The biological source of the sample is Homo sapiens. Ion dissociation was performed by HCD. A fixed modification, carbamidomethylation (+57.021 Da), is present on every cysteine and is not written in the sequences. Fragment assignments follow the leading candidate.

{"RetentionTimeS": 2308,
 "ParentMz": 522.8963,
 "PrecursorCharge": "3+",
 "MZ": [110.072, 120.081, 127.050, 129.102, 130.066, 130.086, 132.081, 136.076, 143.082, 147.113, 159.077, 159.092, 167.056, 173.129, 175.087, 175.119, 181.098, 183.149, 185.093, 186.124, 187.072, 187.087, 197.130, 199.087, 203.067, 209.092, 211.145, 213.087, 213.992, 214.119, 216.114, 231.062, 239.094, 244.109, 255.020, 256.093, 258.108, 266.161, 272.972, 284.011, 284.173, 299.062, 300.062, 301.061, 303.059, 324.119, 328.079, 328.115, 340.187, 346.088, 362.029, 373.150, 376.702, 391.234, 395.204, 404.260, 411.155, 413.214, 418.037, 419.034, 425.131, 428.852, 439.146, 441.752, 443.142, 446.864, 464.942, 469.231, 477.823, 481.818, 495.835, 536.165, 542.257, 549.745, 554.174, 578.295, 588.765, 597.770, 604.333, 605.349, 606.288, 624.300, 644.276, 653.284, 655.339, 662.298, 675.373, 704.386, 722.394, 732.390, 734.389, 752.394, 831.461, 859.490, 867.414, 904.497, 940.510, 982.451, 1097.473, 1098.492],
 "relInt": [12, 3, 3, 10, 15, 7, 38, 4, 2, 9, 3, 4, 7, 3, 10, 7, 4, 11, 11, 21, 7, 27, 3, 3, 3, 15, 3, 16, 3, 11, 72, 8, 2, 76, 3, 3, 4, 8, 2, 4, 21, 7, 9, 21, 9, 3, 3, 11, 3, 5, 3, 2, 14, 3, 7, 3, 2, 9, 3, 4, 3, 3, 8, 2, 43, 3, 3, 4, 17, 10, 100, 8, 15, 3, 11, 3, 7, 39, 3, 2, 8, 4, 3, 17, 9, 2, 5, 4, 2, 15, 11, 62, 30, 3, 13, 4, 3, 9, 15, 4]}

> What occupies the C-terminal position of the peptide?
K (lysine).

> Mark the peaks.
110.07 → imm H
129.10 → y1-18
130.09 → y1-17
147.11 → y1
159.09 → imm W
216.11 → a2
244.11 → b2
266.16 → y2-18
284.17 → y2
328.12 → int(PDD)
340.19 → int(PIE)
346.09 → int(DDD)
373.15 → b3
376.70 → y6^2
395.20 → y3-18
413.21 → y3
443.14 → int(PDDD)
469.23 → int(PIEE)
542.26 → y4
588.77 → y10-18^2
597.77 → y10^2
606.29 → int(PIEEH)
653.28 → y11-18^2
655.34 → y5
662.30 → y11^2
734.39 → y6-18
752.39 → y6
867.41 → y7
982.45 → y8
1097.47 → y9

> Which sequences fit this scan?
GWEPDDDPIEEHK
ID confidence: 0.99

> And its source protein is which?
Baculoviral IAP repeat-containing protein 5 (BIRC5, O15392), residues 66 to 78.

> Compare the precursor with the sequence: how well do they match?
The error is +2.3 ppm, given a calculated m/z of 522.8951.

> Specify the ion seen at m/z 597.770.
m/z 597.770 corresponds to y10^2, i.e. the last 10 residues (PDDDPIEEHK), charge 2+.